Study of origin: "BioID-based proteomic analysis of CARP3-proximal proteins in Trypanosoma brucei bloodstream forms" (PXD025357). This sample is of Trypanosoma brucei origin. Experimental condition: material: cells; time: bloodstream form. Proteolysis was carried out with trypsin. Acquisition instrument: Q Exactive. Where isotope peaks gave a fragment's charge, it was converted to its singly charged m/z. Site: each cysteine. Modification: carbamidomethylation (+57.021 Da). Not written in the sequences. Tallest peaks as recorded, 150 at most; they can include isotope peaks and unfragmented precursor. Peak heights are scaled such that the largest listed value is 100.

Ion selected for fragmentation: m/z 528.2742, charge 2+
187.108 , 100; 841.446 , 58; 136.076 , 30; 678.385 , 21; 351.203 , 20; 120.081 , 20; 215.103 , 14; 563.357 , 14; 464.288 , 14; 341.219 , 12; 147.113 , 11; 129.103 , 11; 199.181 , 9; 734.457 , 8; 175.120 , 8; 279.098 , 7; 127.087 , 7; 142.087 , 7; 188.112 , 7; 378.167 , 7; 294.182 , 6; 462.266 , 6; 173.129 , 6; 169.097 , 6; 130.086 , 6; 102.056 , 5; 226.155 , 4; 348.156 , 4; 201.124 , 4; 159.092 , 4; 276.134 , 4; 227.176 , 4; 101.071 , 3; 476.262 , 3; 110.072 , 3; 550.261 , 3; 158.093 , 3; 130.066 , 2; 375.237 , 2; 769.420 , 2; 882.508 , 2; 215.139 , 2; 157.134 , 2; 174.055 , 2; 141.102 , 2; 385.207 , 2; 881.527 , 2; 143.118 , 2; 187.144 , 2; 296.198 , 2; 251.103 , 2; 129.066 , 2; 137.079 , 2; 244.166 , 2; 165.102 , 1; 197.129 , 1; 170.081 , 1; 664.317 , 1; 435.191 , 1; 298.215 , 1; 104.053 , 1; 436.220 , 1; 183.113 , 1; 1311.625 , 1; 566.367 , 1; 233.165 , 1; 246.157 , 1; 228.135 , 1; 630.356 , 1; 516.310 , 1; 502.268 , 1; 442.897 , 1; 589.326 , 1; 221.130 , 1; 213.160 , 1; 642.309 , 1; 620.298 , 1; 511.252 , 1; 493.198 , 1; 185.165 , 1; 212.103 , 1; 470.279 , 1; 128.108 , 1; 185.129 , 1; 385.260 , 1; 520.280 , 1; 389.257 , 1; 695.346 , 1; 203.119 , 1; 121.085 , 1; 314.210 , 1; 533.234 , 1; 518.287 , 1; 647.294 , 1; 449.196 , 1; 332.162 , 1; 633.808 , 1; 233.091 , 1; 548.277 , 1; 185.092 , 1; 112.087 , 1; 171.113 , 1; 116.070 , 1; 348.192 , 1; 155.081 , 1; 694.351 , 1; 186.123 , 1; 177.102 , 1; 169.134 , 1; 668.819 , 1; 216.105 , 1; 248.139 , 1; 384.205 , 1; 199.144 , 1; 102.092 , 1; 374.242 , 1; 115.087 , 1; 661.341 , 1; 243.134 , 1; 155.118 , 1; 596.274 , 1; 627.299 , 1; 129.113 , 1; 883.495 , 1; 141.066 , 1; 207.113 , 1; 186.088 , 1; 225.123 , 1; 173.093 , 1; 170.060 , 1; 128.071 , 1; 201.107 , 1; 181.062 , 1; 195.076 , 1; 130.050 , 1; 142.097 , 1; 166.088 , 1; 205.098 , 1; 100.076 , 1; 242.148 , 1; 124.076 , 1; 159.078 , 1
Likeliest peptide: DVYDVLGFK
Match confidence: very high
Lower-ranked matches: n/a
Calculated mass: 1054.5335 Da
Intensity explained: 65%
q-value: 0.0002
Protein's organism: Trypanosoma brucei
Precursor neutral mass: 1054.534 Da
Peak identities: 120.08 [F immonium], 121.09 [F immonium isotope], 129.10 [y(1)-H2O], 130.09 [y(1)-NH3], 136.08 [Y immonium], 137.08 [Y immonium isotope], 143.12 [int LG-CO], 147.11 [y(1)], 171.11 [int LG], 177.10 [int GF-CO], 185.17 [int VL-CO], 187.11 [a(2)], 188.11 [a(2) isotope], 205.10 [int GF], 213.16 [int VL], 215.10 [b(2)], 216.11 [b(2) isotope], 251.10 [int YD-CO], 279.10 [int YD], 294.18 [y(2)], 351.20 [y(3)], 378.17 [b(3)], 385.21 [int DVLG], 464.29 [y(4)], 493.20 [b(4)], 563.36 [y(5)], 678.39 [y(6)], 841.45 [y(7)]